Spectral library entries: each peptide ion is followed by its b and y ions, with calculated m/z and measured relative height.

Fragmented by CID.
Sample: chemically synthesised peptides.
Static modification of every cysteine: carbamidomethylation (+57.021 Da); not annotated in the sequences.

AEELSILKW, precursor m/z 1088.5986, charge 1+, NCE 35
330.130 30 b(3)
333.192 16 y(2)
443.214 43 b(4)
446.276 41 y(3)
530.246 24 b(5)
559.360 14 y(4)
643.330 100 b(6)
646.392 30 y(5)
756.414 81 b(7)
759.476 38 y(6)
884.509 30 b(8)
888.519 54 y(7)

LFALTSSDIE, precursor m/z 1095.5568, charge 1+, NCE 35
445.281 3 b(4)
546.329 5 b(5)
633.361 6 b(6)
651.283 9 y(6)
720.393 3 b(7)
764.367 11 y(7)
835.404 64 y(8)
948.504 100 b(9)
982.473 3 y(9)

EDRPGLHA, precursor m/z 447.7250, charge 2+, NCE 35
227.114 16 y(2)
325.690 35 y(6)++
383.204 34 y(7)++
397.219 2 y(4)
401.178 9 b(3)
403.201 100 b(7)++
494.272 11 y(5)
555.252 1 b(5)
650.373 10 y(6)
668.336 27 b(6)

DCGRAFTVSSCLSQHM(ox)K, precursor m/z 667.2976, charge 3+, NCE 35
245.097 2 b(4)++
276.065 3 b(2)
294.148 6 y(2)
323.652 2 y(5)++
354.150 2 b(6)++
404.674 4 b(7)++
431.207 5 y(3)
454.208 5 b(8)++
460.210 3 y(7)++
489.187 8 b(4)
497.724 4 b(9)++
503.726 7 y(8)++
541.240 6 b(10)++
547.242 11 y(9)++
559.266 12 y(4)
560.225 21 b(5)
596.776 5 y(10)++
621.255 8 b(11)++
646.298 100 y(5)
647.300 14 y(11)++
677.798 3 b(12)++
707.293 2 b(6)
720.834 4 y(12)++
756.353 2 y(13)++
759.382 6 y(6)
785.343 1 b(14)++
808.341 7 b(7)
834.403 11 y(14)++
853.872 14 b(15)++
862.914 10 y(15)++
907.409 9 b(8)
919.412 8 y(7)
927.390 8 b(16)++
942.929 3 y(16)++
994.441 8 b(9)
1006.444 6 y(8)
1081.473 2 b(10)
1093.476 5 y(9)
1241.504 3 b(11)

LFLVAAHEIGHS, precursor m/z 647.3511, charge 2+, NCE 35
243.109 4 y(2)
261.160 16 b(2)
300.130 6 y(3)
340.162 1 y(6)++
374.244 16 b(3)
375.680 5 y(7)++
376.726 2 b(7)++
411.199 15 y(8)++
413.214 11 y(4)
441.248 1 b(8)++
460.733 8 y(9)++
473.312 8 b(4)
497.790 5 b(9)++
517.275 35 y(10)++
526.300 7 b(10)++
542.257 35 y(5)
544.349 6 b(5)
590.809 58 y(11)++
594.830 100 b(11)++
615.386 11 b(6)
679.316 20 y(6)
750.353 24 y(7)
752.445 9 b(7)
821.390 42 y(8)
881.488 13 b(8)
920.458 20 y(9)
994.572 14 b(9)
1033.542 18 y(10)
1051.594 13 b(10)
1188.652 2 b(11)

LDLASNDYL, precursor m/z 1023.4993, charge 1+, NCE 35
342.202 2 b(3)
413.239 4 b(4)
500.271 4 b(5)
524.235 3 y(4)
611.267 14 y(5)
614.314 8 b(6)
682.304 10 y(6)
729.341 42 b(7)
795.388 19 y(7)
892.405 100 b(8)
910.415 2 y(8)

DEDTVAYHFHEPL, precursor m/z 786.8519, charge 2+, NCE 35
229.155 13 y(2)
245.077 2 b(2)
358.197 4 y(3)
360.104 5 b(3)
461.151 9 b(4)
466.193 4 b(8)++
471.727 6 y(7)++
495.256 9 y(4)
507.246 3 y(8)++
539.727 4 b(9)++
556.780 5 y(9)++
560.220 5 b(5)
607.304 21 y(10)++
608.257 15 b(10)++
631.257 10 b(6)
642.325 16 y(5)
664.817 13 y(11)++
672.778 39 b(11)++
721.305 22 b(12)++
729.338 18 y(12)++
779.383 13 y(6)
931.379 19 b(8)
942.447 29 y(7)
1013.484 49 y(8)
1078.448 12 b(9)
1112.552 8 y(9)
1213.600 2 y(10)
1215.506 26 b(10)
1328.627 2 y(11)
1344.549 100 b(11)

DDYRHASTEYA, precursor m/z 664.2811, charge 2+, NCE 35
231.061 2 b(2)
253.118 11 y(2)
379.664 2 b(6)++
382.161 1 y(3)
394.124 3 b(3)
423.180 11 b(7)++
467.723 1 y(8)++
473.704 4 b(8)++
483.209 3 y(4)
538.226 86 b(9)++
549.254 38 y(9)++
550.226 21 b(4)
570.241 3 y(5)
606.768 18 y(10)++
619.757 100 b(10)++
641.278 7 y(6)
687.284 7 b(5)
758.322 25 b(6)
778.337 5 y(7)
845.354 23 b(7)
934.438 3 y(8)
946.401 6 b(8)
1075.444 25 b(9)

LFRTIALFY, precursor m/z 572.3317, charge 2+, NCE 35
182.081 13 y(1)
261.160 7 b(2)
329.150 62 y(2)
408.261 6 b(7)++
417.261 6 b(3)
442.234 6 y(3)
481.795 54 b(8)++
513.271 6 y(4)
518.309 2 b(4)
631.393 14 b(5)
702.430 24 b(6)
727.403 2 y(6)
815.514 100 b(7)
883.504 4 y(7)
962.582 53 b(8)

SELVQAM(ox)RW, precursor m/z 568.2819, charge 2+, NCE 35
205.097 9 y(1)
217.082 27 b(2)
330.166 56 b(3)
354.168 5 y(5)++
361.198 21 y(2)
403.703 3 y(6)++
429.234 38 b(4)
460.245 39 y(7)++
466.237 15 b(8)++
508.234 23 y(3)
524.766 2 y(8)++
557.293 12 b(5)
579.271 42 y(4)
628.330 9 b(6)
707.329 100 y(5)
775.365 9 b(7)
806.398 38 y(6)
919.482 18 y(7)
931.467 21 b(8)

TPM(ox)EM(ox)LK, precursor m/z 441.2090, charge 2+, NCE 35
147.113 2 y(1)
199.108 8 b(2)
260.197 2 y(2)
342.159 20 y(5)++
390.685 100 y(6)++
407.232 2 y(3)
536.275 8 y(4)
622.221 1 b(5)
683.310 20 y(5)
735.305 5 b(6)
780.363 4 y(6)